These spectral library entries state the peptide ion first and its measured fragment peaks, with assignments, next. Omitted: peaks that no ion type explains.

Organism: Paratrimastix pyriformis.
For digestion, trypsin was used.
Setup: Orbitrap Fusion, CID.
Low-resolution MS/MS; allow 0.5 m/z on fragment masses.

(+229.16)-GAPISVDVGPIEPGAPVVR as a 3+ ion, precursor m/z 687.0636
- 1235.84/2 b_11
- 1092.70/11 y_11 M+1
- 1091.67/14 y_11
- 1034.64/20 y_10
- 1025.57/39 b_9
- 1007.58/2 b_9-H2O
- 969.75/31 b_8 M+1
- 968.60/45 b_8
- 870.43/9 b_7 M+1
- 869.44/19 b_7
- 824.42/18 y_8
- 795.74/23 b_15++
- 760.10/3 b_14++
- 755.41/5 b_6 M+1
- 754.45/14 b_6
- 696.41/39 y_7 M+1
- 695.37/71 y_7
- 674.04/10 b_12-H2O++
- 637.30/4 b_5-H2O
- 618.65/34 b_11++
- 598.42/4 y_6
- 595.99/14 y_12++
- 569.43/4 b_4 M+1
- 568.31/15 b_4
- 561.79/3 b_10++
- 546.53/51 y_11++
- 541.20/5 y_5
- 518.02/100 y_10++
- 513.45/41 b_9++
- 484.92/20 b_8++
- 471.28/7 y_4 M+1
- 470.29/25 y_4
- 435.51/13 b_7++
- 358.30/5 b_2
- 348.37/10 y_7++
- 340.23/12 b_2-H2O
Match probability: 99%

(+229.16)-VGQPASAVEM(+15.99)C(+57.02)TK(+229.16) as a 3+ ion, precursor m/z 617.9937
- 914.44/19 y_5 M+1
- 913.31/35 y_5
- 840.35/41 b_7
- 784.27/37 y_4
- 739.02/17 b_12++
- 682.46/18 b_5
- 638.34/17 y_3 M+1
- 637.34/44 y_3
- 608.33/39 b_10++
- 599.29/14 b_10-H2O++
- 586.24/48 y_8++
- 534.96/33 b_9++
- 514.34/30 b_3
- 506.90/31 y_6++
- 477.36/43 y_2
- 470.20/54 b_8++
- 457.35/44 y_5++
- 421.06/24 b_7++
- 392.74/28 y_4++
- 377.14/21 y_1 M+1
- 376.29/100 y_1
Match probability: 99%

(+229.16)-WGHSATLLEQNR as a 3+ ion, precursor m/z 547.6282
- 1031.60/4 y_9
- 944.55/6 y_8
- 874.58/4 y_7 M+1
- 873.54/22 y_7
- 772.44/16 y_6
- 676.79/3 b_10++
- 660.49/6 y_5 M+1
- 659.37/49 y_5
- 612.75/13 b_9++
- 611.33/3 b_3 M+1
- 610.31/11 b_3
- 541.65/100 parent-H2O+++
- 528.31/13 y_4-H2O
- 491.83/29 b_7++
- 482.87/54 b_7-H2O++
- 435.30/29 b_6++
- 426.39/51 b_6-H2O++
- 417.27/20 y_3
- 349.23/20 b_4++
- 305.68/14 b_3++
- 175.23/11 y_1
Match probability: 99%

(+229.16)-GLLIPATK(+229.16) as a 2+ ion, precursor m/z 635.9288
- 984.83/3 y_7
- 895.64/3 b_7
- 871.58/11 y_6
- 794.55/3 b_6
- 759.61/1 y_5 M+1
- 758.49/21 y_5
- 645.39/100 y_4
- 626.53/99 b_4
- 548.27/4 y_3
- 514.35/3 b_3 M+1
- 513.41/55 b_3
- 485.38/5 a_3
- 477.33/9 y_2
- 400.30/16 b_2
- 376.32/9 y_1
- 372.35/5 a_2
- 287.32/6 b_1
Match probability: 99%